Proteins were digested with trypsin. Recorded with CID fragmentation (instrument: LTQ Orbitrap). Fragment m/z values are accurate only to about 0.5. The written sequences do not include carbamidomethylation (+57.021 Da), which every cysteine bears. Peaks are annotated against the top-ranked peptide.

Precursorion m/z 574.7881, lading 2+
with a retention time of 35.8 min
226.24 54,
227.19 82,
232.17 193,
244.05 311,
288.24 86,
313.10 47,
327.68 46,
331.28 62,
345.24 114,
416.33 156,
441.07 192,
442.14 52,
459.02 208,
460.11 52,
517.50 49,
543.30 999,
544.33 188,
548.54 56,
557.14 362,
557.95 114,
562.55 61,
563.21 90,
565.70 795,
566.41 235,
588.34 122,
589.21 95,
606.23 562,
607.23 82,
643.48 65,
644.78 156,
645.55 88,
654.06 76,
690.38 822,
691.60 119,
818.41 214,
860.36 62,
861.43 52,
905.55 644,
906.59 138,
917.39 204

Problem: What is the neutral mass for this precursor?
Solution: Evaluating 2 × (m/z − 1.00728) gives 1147.562 Da.

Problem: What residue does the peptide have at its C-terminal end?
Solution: R = arginine.

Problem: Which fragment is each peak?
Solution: 227.19 -> b2-NH3; 232.17 -> y2; 244.05 -> b2; 313.10 -> b3-H2O; 331.28 -> b3; 345.24 -> y3; 441.07 -> b4-H2O; 459.02 -> b4; 460.11 -> b4+i; 517.50 -> y9^2; 543.30 -> y5; 544.33 -> y5+i; 565.70 -> parent-H2O^2; 606.23 -> b5; 607.23 -> b5+i; 690.38 -> y6; 818.41 -> y7; 905.55 -> y8; 906.59 -> y8+i; 917.39 -> b8

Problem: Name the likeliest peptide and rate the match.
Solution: DQSQFPTLGR, confident, 99%

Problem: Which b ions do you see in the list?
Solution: b2, b3, b4, b5 and b8.